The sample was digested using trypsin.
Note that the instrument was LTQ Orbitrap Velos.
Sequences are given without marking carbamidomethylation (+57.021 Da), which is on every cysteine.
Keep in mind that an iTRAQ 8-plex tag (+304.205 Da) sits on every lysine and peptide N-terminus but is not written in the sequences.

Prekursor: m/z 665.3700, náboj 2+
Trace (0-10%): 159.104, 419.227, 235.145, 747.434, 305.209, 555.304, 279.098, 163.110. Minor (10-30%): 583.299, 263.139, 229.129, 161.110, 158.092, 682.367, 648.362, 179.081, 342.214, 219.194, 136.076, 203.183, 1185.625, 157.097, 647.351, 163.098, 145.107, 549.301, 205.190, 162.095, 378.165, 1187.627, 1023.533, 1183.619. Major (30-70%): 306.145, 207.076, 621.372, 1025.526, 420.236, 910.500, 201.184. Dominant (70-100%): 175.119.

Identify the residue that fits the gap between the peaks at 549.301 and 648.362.
Observed 99.061, residue mass 99.068, matched to valine (V).

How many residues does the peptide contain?
Residue count: 9.

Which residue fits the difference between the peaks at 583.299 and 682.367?
Taking the difference yields 99.068, in agreement with valine (V), residue mass 99.068.

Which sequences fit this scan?
1. DYVVSTSVR (99%)

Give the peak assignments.
175.12 -> y1 | 420.24 -> b1 | 910.50 -> y8 | 583.30 -> b2 | 158.09 -> y1-NH3 | 682.37 -> b3 | 648.36 -> y6 | 136.08 -> immonium Y | 549.30 -> y5 | 747.43 -> y7 | 305.21 -> cleaved tag | 555.30 -> a2

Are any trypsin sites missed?
The peptide contains none.